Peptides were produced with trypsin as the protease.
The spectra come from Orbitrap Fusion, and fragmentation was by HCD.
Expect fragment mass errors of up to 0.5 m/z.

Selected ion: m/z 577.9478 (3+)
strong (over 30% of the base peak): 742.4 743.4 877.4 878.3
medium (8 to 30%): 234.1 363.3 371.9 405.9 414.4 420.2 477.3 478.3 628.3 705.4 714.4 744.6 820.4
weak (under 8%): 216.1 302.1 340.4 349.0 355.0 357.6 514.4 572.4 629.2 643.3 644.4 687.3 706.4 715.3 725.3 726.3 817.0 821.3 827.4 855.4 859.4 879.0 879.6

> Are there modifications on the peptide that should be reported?
No modifications to list.

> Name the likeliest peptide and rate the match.
VERENNIGDEVGWSK
How sure: very strong, 99%

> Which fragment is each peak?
[(742.4, "b_6"), (877.4, "y_8"), (743.4, "b_6 isotope"), (878.3, "y_8 isotope"), (477.3, "y_4"), (371.9, "b_6^2"), (234.1, "y_2"), (820.4, "y_7"), (628.3, "b_5 or b_11^2"), (714.4, "a_6"), (705.4, "y_6"), (420.2, "y_3"), (478.3, "y_4 isotope"), (725.3, "b_6-NH3"), (821.3, "y_7 isotope"), (687.3, "y_6-H2O"), (855.4, "b_7"), (706.4, "y_6 isotope"), (859.4, "y_8-H2O"), (817.0, "y_14^2"), (216.1, "y_2-H2O"), (726.3, "b_6-NH3 isotope")]

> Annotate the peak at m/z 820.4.
The peak at m/z 820.4 belongs to y_7, i.e. the last 7 residues (DEVGWSK), charge 1+.

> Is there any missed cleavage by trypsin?
Number missed: 1, directly after R3.

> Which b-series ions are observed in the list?
b6 and b7.

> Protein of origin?
Late embryogenesis abundant protein (LEA) family protein (At3g62580, F4IYB7), residues 150 to 164; it is shared, with other genes numbering 3.